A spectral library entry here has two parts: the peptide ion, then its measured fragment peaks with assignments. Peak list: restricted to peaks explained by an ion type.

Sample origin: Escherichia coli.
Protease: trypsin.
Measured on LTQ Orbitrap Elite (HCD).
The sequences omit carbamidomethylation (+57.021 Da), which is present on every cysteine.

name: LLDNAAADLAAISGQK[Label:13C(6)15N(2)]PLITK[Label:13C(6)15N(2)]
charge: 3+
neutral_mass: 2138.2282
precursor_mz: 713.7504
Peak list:
137.117 = 12 "y1-H2O"
155.127 = 12 "y1"
199.181 = 100 "a2"
227.175 = 31 "b2"
229.118 = 10 "int. LD"
230.077 = 20 "int. DN"
256.176 = 28 "y2"
258.109 = 12 "int. AAD"
300.156 = 12 "int. ADL"
301.113 = 33 "int. DNA"
329.147 = 10 "int. AAAD"
342.202 = 17 "b3"
371.194 = 23 "int. AADL"
372.153 = 18 "int. DNAA"
527.289 = 12 "b5"
550.861 = 10 "y10 2+"
579.397 = 36 "y5"
586.376 = 9 "y11 2+"
621.901 = 12 "y12 2+"
735.960 = 12 "y14 2+"
771.466 = 34 "y15 2+"
806.985 = 27 "y16 2+"
842.518 = 13 "y17 2+"
900.581 = 20 "y8"
957.039 = 26 "y19 2+"
987.617 = 70 "y9"
1100.700 = 32 "y10"
1171.743 = 32 "y11"
1242.772 = 35 "y12"
1470.879 = 14 "y14"
Est. probability: 0.99

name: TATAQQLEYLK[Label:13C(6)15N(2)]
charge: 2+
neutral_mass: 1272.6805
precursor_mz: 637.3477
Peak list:
101.071 = 17 "immonium Q"
145.097 = 100 "a2"
155.128 = 22 "y1"
173.092 = 95 "b2"
200.105 = 9 "int. AQ"
256.130 = 27 "b3-H2O"
268.213 = 18 "y2"
274.140 = 25 "b3"
301.153 = 11 "int. TAQ"
327.169 = 15 "b4-H2O"
431.271 = 23 "y3"
456.262 = 12 "y7-H2O 2+"
542.305 = 12 "y4-H2O"
560.314 = 26 "y4"
673.403 = 28 "y5"
801.463 = 31 "y6"
929.523 = 36 "y7"
1000.560 = 39 "y8"
1101.605 = 52 "y9"
Est. probability: 0.99